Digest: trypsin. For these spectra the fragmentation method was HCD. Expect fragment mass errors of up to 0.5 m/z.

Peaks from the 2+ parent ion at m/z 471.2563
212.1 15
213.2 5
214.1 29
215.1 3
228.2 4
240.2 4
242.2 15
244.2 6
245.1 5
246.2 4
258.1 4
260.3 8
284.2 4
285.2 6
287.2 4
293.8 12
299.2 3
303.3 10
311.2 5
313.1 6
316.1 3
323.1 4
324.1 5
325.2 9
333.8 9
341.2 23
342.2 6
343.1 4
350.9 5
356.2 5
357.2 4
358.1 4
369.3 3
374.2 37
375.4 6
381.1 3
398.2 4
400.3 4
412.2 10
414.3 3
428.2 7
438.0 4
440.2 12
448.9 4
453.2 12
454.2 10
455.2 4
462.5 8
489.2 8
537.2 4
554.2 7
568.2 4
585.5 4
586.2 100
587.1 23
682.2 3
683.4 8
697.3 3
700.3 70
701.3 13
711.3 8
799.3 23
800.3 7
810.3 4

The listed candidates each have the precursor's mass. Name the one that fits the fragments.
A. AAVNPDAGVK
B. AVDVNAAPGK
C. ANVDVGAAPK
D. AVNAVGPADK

A

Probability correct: 99%
Annotated peaks: y6 586.2; y7 700.3; y4 374.2; a3 214.1; y8 799.3; y6 iso1 587.1; b3 242.2; y7 iso1 701.3; y6 2+ 293.8; b5 453.2; y3 303.3; parent-H2O 2+ 462.5; y7-NH3 683.4; y5 489.2; y8 iso1 800.3; y2-H2O 228.2